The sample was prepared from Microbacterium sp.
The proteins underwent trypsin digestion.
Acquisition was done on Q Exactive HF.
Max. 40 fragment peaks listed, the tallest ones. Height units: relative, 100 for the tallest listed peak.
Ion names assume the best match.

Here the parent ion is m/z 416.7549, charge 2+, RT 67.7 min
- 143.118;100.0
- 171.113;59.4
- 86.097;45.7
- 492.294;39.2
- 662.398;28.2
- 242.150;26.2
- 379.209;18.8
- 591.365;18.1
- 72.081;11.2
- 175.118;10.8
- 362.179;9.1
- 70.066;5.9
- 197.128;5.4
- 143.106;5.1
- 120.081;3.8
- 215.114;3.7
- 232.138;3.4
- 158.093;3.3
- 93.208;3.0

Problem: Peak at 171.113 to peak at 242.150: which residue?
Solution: The separation is 71.037, consistent with alanine (A) at residue mass 71.037.

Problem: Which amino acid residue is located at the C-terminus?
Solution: R, that is, arginine.

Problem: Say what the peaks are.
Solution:
| m/z | ion |
|---|---|
| 175.12 | y(1) +R |
| 232.14 | y(2) +G |
| 379.21 | y(3) +F |
| 492.29 | y(4) +L |
| 591.37 | y(5) +V |
| 662.40 | y(6) +A |
| 171.11 | b(2) +GL |
| 242.15 | b(3) +A |
| 158.09 | y(1)-NH3 |
| 215.11 | y(2)-NH3 |
| 362.18 | y(3)-NH3 |
| 143.12 | a(2) |
| 72.08 | V immonium |
| 86.10 | L/I immonium |
| 120.08 | F immonium |

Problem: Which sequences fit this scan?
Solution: GLAVLFGR (confidence 99%)

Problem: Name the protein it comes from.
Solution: Thiamine-monophosphate kinase (thiL, A0AAJ5SFX4, Microbacterium maritypicum), residues 182 to 189.

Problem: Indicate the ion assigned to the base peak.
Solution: The signal at m/z 143.118 corresponds to a(2), namely the first 2 residues (GL), charge 1+, minus CO.

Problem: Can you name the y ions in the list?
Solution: y1, y2, y3, y4, y5 and y6.